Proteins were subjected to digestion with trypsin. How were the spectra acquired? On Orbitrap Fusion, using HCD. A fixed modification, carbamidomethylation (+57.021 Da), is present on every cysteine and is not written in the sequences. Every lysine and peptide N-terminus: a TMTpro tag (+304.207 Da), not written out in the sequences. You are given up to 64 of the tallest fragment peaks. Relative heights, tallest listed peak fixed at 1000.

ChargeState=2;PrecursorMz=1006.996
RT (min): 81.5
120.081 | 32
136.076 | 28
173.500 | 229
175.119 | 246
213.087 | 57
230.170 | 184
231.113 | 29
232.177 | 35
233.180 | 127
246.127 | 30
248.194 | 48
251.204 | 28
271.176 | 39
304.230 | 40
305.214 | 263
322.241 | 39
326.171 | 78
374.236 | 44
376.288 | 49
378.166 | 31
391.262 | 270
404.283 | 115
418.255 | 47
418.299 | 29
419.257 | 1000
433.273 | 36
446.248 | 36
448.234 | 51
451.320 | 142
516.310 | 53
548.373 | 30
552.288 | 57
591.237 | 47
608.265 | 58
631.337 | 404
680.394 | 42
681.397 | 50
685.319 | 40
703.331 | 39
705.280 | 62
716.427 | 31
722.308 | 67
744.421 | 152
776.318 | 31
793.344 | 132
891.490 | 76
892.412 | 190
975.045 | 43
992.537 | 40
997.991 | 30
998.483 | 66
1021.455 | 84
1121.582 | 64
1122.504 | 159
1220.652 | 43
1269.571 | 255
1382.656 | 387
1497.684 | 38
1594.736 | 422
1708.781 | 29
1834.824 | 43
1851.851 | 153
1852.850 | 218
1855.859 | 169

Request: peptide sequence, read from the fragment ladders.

For the precursor at m/z 1006.996 in charge state 2+, the neutral mass is 2011.977 Da.

Starting from water plus a proton (19.018), the y series reads from the C-terminus:
y1 175.119: +156.101 = R
y3 448.234: +273.115 = maybe C(+57.02) + L/I, or S + W; order not shown
y4 608.265: +160.031 = C(+57.02)
y5 722.308: +114.043 = N
y6 793.344: +71.036 = A
y7 892.412: +99.068 = V
y8 1021.455: +129.043 = E
y9 1122.504: +101.049 = T
y10 1269.571: +147.067 = F
y11 1382.656: +113.085 = L/I
y12 1497.684: +115.028 = D
y13 1594.736: +97.052 = P
Intact peptide (MH+) less the final y ion: 418.25 = N with the terminal +304.21

b series | from N-terminus | start H+ (1.007):
b1 419.257: +418.250 = N with the terminal +304.21
b2 516.310: +97.053 = P
b3 631.337: +115.027 = D
b4 744.421: +113.084 = L/I
b5 891.490: +147.069 = F
b6 992.537: +101.047 = T
b7 1121.582: +129.045 = E
b8 1220.652: +99.070 = V

Reading, N- to C-terminus: NPDLFTEVANC<gap 273.115>R (unresolved stretches are given as masses). L stands for leucine or isoleucine, which have the same mass.

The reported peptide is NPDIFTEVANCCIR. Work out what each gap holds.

273.115 = C[Carbamidomethyl]I (calculated 273.115)
Calculated mass 2011.978 Da; observed 2011.977 Da.

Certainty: very high, 99%
Peak labels: 120.081 (immonium F), 175.119 (y1), 213.087 (internal-PD), 271.176 (y2-NH3), 305.214 (tag ion), 326.171 (internal-PDI), 378.166 (internal-FTE), 391.262 (a1), 419.257 (b1), 448.234 (y3), 516.310 (b2), 591.237 (y4-NH3), 608.265 (y4), 631.337 (b3), 703.331 (internal-PDIFTE), 705.280 (y5-NH3), 716.427 (a4), 722.308 (y5), 744.421 (b4), 776.318 (y6-NH3), 793.344 (y6), 891.490 (b5), 892.412 (y7), 992.537 (b6), 997.991 (p-H2O++), 998.483 (p-NH3++), 1021.455 (y8), 1121.582 (b7), 1122.504 (y9), 1220.652 (b8), 1269.571 (y10), 1382.656 (y11), 1497.684 (y12), 1594.736 (y13)